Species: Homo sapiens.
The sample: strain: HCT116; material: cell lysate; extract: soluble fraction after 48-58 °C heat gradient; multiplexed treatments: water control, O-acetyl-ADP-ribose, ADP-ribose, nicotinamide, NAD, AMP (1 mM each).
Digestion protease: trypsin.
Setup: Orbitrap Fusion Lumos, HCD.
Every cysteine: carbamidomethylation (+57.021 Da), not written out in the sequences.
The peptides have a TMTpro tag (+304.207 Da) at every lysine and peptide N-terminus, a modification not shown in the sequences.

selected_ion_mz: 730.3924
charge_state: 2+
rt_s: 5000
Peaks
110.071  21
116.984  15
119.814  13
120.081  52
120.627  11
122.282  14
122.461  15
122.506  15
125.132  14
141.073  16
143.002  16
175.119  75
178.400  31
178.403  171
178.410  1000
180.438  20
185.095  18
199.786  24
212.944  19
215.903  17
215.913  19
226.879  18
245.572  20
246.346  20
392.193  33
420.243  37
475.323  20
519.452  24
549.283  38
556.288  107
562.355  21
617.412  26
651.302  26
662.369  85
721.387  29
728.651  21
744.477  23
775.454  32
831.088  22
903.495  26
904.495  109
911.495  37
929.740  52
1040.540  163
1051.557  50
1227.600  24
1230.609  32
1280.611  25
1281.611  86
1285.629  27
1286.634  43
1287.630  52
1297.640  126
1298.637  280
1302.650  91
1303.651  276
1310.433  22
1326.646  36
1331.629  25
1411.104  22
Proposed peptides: {"DELIEFFSR": "99%"}
Modified residues: only the fixed ones
Formula: C61[13C]7H103N13[15N]2O20
Monoisotopic mass: 1458.7679 Da
Source protein: Protein canopy homolog 2 (CNPY2, Q9Y2B0)
Location: 146-154
Organism: Homo sapiens
Neutral mass: 1458.770 Da
Specificity: one end was not made by the enzyme
Order not fixed by the main ion series: F7-S8
Annotated peaks:
| m/z | ion |
|---|---|
| 1040.540 | y8 |
| 904.495 | b5 |
| 556.288 | y4 |
| 662.369 | b3 |
| 175.119 | y1 |
| 120.081 | imm. F |
| 1051.557 | b6 |
| 549.283 | b2 |
| 420.243 | b1 |
| 911.495 | y7 |
| 392.193 | y3-NH3 |
| 775.454 | b4 |
| 721.387 | precursor-H2O++ |